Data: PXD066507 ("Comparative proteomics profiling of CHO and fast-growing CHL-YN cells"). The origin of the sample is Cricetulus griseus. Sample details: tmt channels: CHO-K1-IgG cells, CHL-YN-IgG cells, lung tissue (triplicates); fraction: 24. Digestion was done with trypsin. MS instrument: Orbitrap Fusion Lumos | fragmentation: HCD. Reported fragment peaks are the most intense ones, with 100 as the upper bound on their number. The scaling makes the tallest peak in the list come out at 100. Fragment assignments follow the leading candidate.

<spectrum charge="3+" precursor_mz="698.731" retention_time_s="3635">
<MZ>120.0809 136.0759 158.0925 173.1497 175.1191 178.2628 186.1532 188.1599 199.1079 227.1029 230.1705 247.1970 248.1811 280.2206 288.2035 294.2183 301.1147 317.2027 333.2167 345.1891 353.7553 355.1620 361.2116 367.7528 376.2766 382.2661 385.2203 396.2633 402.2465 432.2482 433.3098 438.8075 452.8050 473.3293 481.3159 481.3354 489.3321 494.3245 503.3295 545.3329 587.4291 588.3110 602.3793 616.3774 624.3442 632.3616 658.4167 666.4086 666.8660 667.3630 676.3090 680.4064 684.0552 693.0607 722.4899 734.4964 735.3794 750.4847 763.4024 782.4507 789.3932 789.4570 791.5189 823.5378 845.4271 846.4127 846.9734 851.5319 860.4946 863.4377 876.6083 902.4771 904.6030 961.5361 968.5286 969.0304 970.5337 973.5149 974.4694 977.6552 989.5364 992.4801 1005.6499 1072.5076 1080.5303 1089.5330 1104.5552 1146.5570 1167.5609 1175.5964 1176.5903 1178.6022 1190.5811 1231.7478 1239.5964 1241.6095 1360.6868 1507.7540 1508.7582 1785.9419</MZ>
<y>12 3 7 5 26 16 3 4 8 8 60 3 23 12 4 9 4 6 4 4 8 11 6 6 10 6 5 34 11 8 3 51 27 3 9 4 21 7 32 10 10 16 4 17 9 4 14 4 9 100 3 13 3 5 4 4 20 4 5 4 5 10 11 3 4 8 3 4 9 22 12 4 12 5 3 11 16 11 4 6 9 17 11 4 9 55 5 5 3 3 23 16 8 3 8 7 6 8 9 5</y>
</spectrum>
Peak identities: cleaved tag at 230.17, y9 at 1089.53, b3^2+ at 396.26, b5^2+ at 503.33, b4^2+ at 452.81, y1 at 175.12, y7 at 863.44, y6 at 735.38, b7^2+ at 616.38, y8 at 992.48, y5 at 588.31, b8^2+ at 680.41, a4 at 876.61, imm. F at 120.08, b4 at 904.60, b3 at 791.52, b5 at 1005.65, y3 at 402.25, internal PEQ at 355.16, b1 at 587.43, y13 iso1 at 1508.76, b1^2+ at 294.22, y7-17 at 846.41, y10 at 1190.58, y13 at 1507.75, y1-17 at 158.09, b5-18^2+ at 494.32, y12 at 1360.69, b2^2+ at 367.75, a5 at 977.66, p-17^3+ at 693.06, y3-17 at 385.22, y2 at 288.20, internal GEN at 301.11, b10^2+ at 782.45, b2 at 734.50, y8-18 at 974.47, y9-17 at 1072.51, y7-18 at 845.43, b7 at 1231.75, b11^2+ at 846.97
First choice: (+229.16)-K(+229.16)FGLTPEQFGENLR (prob. 99%)
Elemental formula: C90[13C]8H154N22[15N]2O26
Share of listed intensity explained: 49%
Source protein: Transcription elongation factor SPT6 (Supt6h, G3IGH6)
Observed mass: 2093.171 Da
Order not fixed by the main ion series: none